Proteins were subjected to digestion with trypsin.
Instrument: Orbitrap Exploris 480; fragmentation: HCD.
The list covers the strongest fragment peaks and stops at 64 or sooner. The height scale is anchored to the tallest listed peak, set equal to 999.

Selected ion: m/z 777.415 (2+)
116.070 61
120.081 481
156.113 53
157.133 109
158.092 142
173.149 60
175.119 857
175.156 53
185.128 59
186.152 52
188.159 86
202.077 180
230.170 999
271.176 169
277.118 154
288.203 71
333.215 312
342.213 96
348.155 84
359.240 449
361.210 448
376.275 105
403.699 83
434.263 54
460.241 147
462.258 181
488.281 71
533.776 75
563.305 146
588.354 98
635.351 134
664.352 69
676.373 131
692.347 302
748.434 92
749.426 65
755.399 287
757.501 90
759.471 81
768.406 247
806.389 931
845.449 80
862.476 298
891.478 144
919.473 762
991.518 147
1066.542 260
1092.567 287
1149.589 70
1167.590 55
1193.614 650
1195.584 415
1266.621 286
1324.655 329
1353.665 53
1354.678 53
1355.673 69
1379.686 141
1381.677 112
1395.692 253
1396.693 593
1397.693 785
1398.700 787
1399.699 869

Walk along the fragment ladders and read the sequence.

Given a precursor m/z of 777.415 and a charge of 2+, the neutral mass equals 1552.815 Da.

y series read C-terminus first; origin at water plus a proton (19.018):
y1 175.119: +156.101 = R
y2 288.203: +113.084 = L/I
y3 359.240: +71.037 = A
y4 488.281: +129.041 = E
y5 635.351: +147.070 = F
y6 748.434: +113.083 = L/I
y7 862.476: +114.042 = N
y8 991.518: +129.042 = E
y9 1092.567: +101.049 = T
y10 1193.614: +101.047 = T
Last y -> MH+ (whole peptide): 360.21 = M with the terminal +229.16

b series (read from the N-terminus; start 1.007, a proton):
b1 361.210: +360.203 = M with the terminal +229.16
b2 462.258: +101.048 = T
b3 563.305: +101.047 = T
b4 692.347: +129.042 = E
b5 806.389: +114.042 = N
b6 919.473: +113.084 = L/I
b7 1066.542: +147.069 = F
b8 1195.584: +129.042 = E
b9 1266.621: +71.037 = A
Last b ion to whole peptide (MH+, less water): 269.19 = a gap, perhaps L/I + R

The matching peptide is (tmt)-MTTENIFEAIR; 1552.812 Da is its calculated mass. The ladders do not distinguish L from I.

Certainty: 0.99
Peak annotations:
y1: 175.12
y2: 288.20
y3: 359.24
y4: 488.28
y5: 635.35
y6: 748.43
y7: 862.48
y8: 991.52
y9: 1092.57
y10: 1193.61
b1: 361.21
b2: 462.26
b3: 563.31
b4: 692.35
b5: 806.39
b6: 919.47
b7: 1066.54
b8: 1195.58
b9: 1266.62
y1-NH3: 158.09
y2-NH3: 271.18
y3-NH3: 342.21
y7-NH3: 845.45
a1: 333.22
a2: 434.26
a4: 664.35
a6: 891.48
a8: 1167.59
precursor-H2O^2+: 768.41
int(AI-CO): 157.13
int(AI): 185.13
int(FE): 277.12
int(FEA): 348.16
F immonium: 120.08
intact tag: 230.17